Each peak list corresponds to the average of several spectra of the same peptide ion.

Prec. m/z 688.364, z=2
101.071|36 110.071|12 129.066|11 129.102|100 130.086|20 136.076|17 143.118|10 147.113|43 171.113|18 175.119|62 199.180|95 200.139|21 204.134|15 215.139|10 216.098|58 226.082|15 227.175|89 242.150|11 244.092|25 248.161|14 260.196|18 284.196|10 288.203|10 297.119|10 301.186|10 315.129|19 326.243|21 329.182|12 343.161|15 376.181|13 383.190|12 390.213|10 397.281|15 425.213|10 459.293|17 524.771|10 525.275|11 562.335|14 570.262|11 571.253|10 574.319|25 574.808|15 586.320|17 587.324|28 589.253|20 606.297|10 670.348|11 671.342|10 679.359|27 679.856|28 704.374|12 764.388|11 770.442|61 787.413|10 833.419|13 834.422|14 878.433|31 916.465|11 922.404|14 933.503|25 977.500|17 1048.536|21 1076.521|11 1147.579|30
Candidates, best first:
1) QDAKYPVDAQLK [firm]
Monoisotopic mass: 1374.7143 Da
Share of listed intensity explained: 43%
Cleavages seen: 8 of 11
Organism: Escherichia coli
Annotated peaks: a1 = 101.071; y1-H2O = 129.102; y1-NH3 = 130.086; Imm-Y = 136.076; y1 = 147.113; a2 = 216.098; b2-H2O = 226.082; b2 = 244.092; y2 = 260.196; b3-H2O = 297.119; b3 = 315.129; int PVDA = 383.190; b4-H2O = 425.213; y4 = 459.293; y5 = 574.319; b5-NH3 = 589.253; b5 = 606.297; p-H2O(2+) = 679.359; p-NH3(2+) = 679.856; y7 = 770.442; y8-NH3 = 916.465; y8 = 933.503

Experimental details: Species of origin: Escherichia coli. Which fragmentation method? HCD.